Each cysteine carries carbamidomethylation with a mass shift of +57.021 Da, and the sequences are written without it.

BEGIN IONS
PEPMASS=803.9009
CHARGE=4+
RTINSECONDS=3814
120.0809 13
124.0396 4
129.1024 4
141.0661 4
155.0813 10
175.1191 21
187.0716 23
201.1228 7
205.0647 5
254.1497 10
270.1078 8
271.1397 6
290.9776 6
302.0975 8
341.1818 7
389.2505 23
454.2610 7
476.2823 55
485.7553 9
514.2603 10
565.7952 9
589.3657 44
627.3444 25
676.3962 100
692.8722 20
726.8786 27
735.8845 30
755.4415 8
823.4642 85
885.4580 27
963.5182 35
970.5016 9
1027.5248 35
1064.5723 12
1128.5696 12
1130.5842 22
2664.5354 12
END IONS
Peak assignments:
F immonium: 120.0809
int PG: 155.0813
y1: 175.1191
int AD: 187.0716
int SI: 201.1228
int GM[Oxidation]: 205.0647
int PGV: 254.1497
int DEG: 302.0975
int PGVS: 341.1818
y3: 389.2505
y4: 476.2823
y8++: 485.7553
b4: 514.2603
b9++: 565.7952
y5: 589.3657
b5: 627.3444
y6: 676.3962
b13-H2O++: 726.8786
b13++: 735.8845
b6: 755.4415
y7: 823.4642
b16++: 885.4580
y9-CH4SO: 963.5182
y8: 970.5016
y9: 1027.5248
y10-CH4SO: 1064.5723
y10: 1128.5696
b9: 1130.5842
Leading candidate: ERVELKM[Oxidation]DLPGVSIADEGETGM[Oxidation]FSLSTIR, 99%
PTMs: oxidation on M7 and oxidation on M22; Calculated mass: 3211.5741 Da; Precursor error: +0.1 ppm; Backbone bonds with an ion: 15 of 28; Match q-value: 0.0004; Protein match: pre-rRNA 2'-O-ribose RNA methyltransferase FTSJ3 (FTSJ3, Q8IY81); Protein positions: 399-427; Organism: Homo sapiens; Neutral mass: 3211.574 Da; Order not shown by the fragments: E1-E4, M7-L9, P10-S13, I14-D16, E17-E19, T27-I28

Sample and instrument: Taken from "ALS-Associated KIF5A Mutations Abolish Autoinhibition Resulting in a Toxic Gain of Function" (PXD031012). Biological source: Homo sapiens. Digestion of the proteins employed trypsin.